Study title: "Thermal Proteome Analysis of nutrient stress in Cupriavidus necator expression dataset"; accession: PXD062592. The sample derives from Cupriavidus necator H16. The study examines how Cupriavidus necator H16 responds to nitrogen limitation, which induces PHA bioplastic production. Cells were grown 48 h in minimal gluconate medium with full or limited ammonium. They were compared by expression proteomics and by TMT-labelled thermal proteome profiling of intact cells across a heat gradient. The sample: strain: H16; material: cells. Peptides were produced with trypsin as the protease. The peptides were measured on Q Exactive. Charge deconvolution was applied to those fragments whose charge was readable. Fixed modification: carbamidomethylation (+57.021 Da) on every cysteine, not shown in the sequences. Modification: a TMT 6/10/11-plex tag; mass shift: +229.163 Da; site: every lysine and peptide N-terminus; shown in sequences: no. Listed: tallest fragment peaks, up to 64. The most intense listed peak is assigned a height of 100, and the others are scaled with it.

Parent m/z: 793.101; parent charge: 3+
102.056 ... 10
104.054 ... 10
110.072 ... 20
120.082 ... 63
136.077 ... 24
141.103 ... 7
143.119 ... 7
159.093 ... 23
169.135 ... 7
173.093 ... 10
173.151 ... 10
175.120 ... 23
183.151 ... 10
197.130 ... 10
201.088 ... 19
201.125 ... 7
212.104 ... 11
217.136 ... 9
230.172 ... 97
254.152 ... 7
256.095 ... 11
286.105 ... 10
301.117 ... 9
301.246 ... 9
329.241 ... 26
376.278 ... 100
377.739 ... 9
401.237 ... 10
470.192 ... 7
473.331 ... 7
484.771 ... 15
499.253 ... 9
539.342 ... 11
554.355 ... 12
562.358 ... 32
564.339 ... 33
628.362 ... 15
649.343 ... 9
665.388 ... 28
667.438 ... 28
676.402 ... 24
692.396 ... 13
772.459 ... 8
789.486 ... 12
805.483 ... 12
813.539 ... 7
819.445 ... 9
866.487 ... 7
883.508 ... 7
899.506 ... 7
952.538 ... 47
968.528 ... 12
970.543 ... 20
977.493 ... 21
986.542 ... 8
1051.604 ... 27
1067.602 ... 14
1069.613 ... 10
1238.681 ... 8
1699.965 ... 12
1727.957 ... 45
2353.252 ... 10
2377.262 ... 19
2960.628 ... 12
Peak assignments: 102.056 -> imm E | 104.054 -> imm M | 159.093 -> imm W | 230.172 -> whole tag | 301.246 -> a1+ | 329.241 -> b1+ | 376.278 -> y1+ | 554.355 -> b3+ | 562.358 -> y2+ | 667.438 -> b4+ | 676.402 -> y3+ | 772.459 -> y4-NH3+ | 789.486 -> y4+ | 866.487 -> b6-NH3+ | 883.508 -> b6+ | 952.538 -> b7-H2O+ | 970.543 -> b7+ | 1051.604 -> b8-H2O+ | 1069.613 -> b8+
Possible peptides:
1. VPQLSESVAEATM[+15.9949]LNWK (prob. 0.99)
Formula: C100[13C]8H175N23[15N]2O32S | Monoisotopic mass: 2376.2765 Da | Cleavages seen: 10 of 16 | Source protein: Dihydrolipoyllysine-residue succinyltransferase component of 2-oxoglutarate dehydrogenase complex (sucB, P52993) | Location: 8-24 | Taxon: Cupriavidus necator | Stretches of unproven order: P2-Q3, S5-E6, A9-M13